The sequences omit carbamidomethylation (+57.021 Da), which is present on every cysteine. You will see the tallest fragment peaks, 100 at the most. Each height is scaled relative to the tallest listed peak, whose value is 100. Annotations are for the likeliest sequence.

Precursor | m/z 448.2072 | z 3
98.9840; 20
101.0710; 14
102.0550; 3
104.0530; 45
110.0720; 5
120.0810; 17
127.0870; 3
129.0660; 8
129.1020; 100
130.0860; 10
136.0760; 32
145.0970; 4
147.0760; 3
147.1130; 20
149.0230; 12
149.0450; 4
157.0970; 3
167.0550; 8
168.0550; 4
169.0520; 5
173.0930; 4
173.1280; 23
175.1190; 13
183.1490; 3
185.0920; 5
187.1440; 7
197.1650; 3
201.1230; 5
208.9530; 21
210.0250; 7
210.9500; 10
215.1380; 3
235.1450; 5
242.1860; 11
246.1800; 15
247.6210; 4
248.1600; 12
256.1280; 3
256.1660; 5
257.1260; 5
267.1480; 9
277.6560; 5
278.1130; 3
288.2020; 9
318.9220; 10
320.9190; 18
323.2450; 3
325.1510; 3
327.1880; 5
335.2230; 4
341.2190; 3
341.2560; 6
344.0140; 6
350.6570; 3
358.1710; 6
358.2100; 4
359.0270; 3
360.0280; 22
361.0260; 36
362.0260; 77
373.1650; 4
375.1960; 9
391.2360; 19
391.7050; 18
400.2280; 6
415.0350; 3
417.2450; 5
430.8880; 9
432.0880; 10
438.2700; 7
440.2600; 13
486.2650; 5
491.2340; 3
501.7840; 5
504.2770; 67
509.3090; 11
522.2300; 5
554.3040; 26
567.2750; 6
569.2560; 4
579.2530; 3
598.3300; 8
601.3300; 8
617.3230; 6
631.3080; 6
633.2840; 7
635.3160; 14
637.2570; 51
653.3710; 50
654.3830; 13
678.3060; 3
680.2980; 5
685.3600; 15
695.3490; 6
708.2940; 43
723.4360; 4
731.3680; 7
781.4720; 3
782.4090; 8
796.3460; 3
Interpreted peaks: Q immonium at 101.0710; M immonium at 104.0530; y1-H2O at 129.1020; y1-NH3 at 130.0860; Y immonium at 136.0760; y1 at 147.1130; y2 at 248.1600; internal GAQ at 257.1260; internal GAQT at 358.1710; y3-H2O at 358.2100; y5-H2O at 486.2650; y5 at 504.2770; b4 at 522.2300; y6 at 635.3160; b5 at 637.2570; a6 at 680.2980; b6 at 708.2940
Candidate: SRDYDAMGAQTK, high
Theoretical neutral mass: 1341.5983 Da
Precursor error: +1.1 ppm
Bond coverage: 6 of 11
Measured neutral mass: 1341.600 Da
Order not shown by the fragments: S1-Y4, G8-Q10

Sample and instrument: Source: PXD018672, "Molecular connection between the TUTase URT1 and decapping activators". The material is from Arabidopsis thaliana. Proteolytic enzyme: trypsin.